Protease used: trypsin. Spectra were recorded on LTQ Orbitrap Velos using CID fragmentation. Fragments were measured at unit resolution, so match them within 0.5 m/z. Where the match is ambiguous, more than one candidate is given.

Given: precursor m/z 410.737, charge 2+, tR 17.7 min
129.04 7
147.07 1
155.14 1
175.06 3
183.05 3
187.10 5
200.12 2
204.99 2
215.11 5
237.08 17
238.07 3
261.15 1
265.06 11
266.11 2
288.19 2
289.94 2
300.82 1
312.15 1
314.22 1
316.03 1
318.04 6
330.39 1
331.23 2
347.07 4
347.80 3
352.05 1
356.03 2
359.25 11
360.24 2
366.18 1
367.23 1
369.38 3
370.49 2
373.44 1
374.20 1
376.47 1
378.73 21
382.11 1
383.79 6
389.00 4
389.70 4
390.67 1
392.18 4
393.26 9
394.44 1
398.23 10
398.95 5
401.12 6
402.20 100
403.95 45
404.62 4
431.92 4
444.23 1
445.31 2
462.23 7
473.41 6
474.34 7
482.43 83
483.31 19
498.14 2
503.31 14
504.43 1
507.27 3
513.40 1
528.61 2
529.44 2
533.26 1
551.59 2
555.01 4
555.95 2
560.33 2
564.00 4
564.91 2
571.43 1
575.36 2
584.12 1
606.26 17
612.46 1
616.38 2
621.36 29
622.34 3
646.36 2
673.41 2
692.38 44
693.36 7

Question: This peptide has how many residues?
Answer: 7 residues long.

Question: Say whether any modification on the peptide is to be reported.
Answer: Nope.

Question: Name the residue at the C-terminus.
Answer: That is arginine (R).

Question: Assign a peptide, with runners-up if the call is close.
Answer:
- KAFDAIR	confident, 99%

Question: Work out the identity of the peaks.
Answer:
y1: 175.06
b2-17: 183.05
y3: 359.25
y3 13C: 360.24
p-18^2: 402.20
b4: 462.23
y4: 474.34
y5: 621.36
y5 13C: 622.34
b6: 646.36
y6: 692.38
y6 13C: 693.36

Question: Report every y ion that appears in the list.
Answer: y1, y3, y4, y5 and y6.